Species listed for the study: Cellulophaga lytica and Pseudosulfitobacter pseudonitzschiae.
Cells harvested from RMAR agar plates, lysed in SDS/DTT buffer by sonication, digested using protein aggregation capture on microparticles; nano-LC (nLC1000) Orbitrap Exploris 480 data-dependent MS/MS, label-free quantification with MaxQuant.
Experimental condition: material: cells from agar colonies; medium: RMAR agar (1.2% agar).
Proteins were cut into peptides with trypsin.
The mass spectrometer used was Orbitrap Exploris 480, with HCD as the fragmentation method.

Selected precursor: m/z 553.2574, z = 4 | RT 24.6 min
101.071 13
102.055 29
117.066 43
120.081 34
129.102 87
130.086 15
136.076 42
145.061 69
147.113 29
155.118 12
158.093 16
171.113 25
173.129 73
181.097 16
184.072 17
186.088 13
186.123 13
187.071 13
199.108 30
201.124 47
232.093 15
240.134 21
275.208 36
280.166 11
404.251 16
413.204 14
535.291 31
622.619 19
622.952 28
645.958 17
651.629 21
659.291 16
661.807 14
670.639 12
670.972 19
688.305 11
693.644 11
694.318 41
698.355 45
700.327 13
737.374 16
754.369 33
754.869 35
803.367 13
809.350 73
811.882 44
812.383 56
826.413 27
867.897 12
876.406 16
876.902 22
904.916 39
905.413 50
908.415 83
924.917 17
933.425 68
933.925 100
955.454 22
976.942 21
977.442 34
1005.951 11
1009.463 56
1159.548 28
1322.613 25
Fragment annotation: y1 +K (147.113) | y2 +K (275.208) | y3 +E (404.251) | y4 +M (535.291) | y5 +Y (698.355) | y6 +Q (826.413) | y7 +E (955.454) | y9 +GF (1159.548) | y10 +Y (1322.613) | y10^2+ (661.807) | y12^2+ +GK (754.369) | y13^2+ +D (811.882) | y14^2+ +E (876.406) | y15^2+ +G (904.916) | y16^2+ +G (933.425) | y16^3+ (622.619) | y17^2+ +S (976.942) | y17^3+ (651.629) | y18^3+ +G (670.639) | b2 +LS (201.124) | y1-H2O (129.102) | y1-NH3 (130.086) | y13-NH3^2+ (803.367) | y14-NH3^2+ (867.897) | y16-NH3^2+ (924.917) | b3-H2O (240.134) | a2 (173.129) | internal SG-CO (117.066) | internal SG (145.061) | internal GK (186.123) | internal GE (187.071) | internal SGS (232.093) | imm Q (101.071) | imm E (102.055) | imm F (120.081) | imm Y (136.076) | y16^3+ isotope (622.952) | y18^3+ isotope (670.972) | y12^2+ isotope (754.869) | y13^2+ isotope (812.383) | y14^2+ isotope (876.902) | y15^2+ isotope (905.413) | y16^2+ isotope (933.925) | y17^2+ isotope (977.442)
Matches:
1. LSGSGGEDGKYGFEQYMEKK 0.99
Modifications: none; Molecular formula: C96H144N24O34S; Calculated mass: 2208.9997 Da; Mass error: +0.3 ppm; Matched intensity: 74%; Bonds covered: 16 of 19; From protein: Lactaldehyde dehydrogenase (Celly_0411, F0RIC0); Location: 457-476; Organism: Cellulophaga lytica